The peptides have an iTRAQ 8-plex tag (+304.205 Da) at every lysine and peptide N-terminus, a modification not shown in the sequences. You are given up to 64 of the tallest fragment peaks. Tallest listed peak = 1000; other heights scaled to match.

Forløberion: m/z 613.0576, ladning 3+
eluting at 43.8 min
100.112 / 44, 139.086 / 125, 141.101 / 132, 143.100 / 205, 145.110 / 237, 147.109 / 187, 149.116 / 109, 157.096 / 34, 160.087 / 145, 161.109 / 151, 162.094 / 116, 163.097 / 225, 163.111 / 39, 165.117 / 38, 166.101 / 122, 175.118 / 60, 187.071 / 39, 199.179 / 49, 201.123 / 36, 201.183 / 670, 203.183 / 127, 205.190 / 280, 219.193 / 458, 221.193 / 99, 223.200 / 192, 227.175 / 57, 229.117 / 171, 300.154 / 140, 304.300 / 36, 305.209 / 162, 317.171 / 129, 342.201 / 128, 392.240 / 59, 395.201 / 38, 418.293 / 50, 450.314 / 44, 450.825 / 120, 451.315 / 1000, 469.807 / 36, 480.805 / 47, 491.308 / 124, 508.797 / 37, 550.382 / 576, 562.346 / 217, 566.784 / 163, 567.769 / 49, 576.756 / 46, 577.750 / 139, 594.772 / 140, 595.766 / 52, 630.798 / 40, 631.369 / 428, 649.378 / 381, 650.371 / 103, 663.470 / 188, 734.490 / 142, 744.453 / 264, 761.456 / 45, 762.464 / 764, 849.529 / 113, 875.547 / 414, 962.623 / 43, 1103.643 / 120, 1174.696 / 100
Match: SVASLILDALVK (high)
Molecular formula: C70[13C]14H149N19[15N]2O23 | Mass error: -2.0 ppm | Explained intensity: 53% | Bond coverage: 11 of 11 | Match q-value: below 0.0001 | Precursor neutral mass: 1836.151 Da
Peak assignments: int DA at 187.071, int LI-CO at 199.179, int SL at 201.123, int LI at 227.175, int LD at 229.117, int LDA at 300.154, whole tag at 305.209, int ILD at 342.201, b1 at 392.240, y1 at 451.315, b2 at 491.308, y2 at 550.382, b3 at 562.346, b4-H2O at 631.369, b4 at 649.378, y3 at 663.470, y4 at 734.490, b5-H2O at 744.453, b5 at 762.464, y5 at 849.529, b6 at 875.547, y6 at 962.623, b8 at 1103.643, b9 at 1174.696

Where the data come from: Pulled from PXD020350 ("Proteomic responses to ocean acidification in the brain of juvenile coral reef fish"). Origin (species): Acanthochromis polyacanthus. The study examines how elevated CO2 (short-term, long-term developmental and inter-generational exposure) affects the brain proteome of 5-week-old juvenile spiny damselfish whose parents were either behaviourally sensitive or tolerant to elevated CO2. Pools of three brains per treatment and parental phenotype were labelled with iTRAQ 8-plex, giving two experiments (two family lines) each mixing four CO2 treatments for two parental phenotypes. Conditions of this sample: material: whole brain; time: juvenile, 5 weeks old; extract: protein, tryptic peptides, SCX fractionated; mixed channels: control and elevated CO2 (short-term, long-term, inter-generational) for sensitive and tolerant parental phenotypes. For digestion, trypsin was used. Run on Q Exactive HF.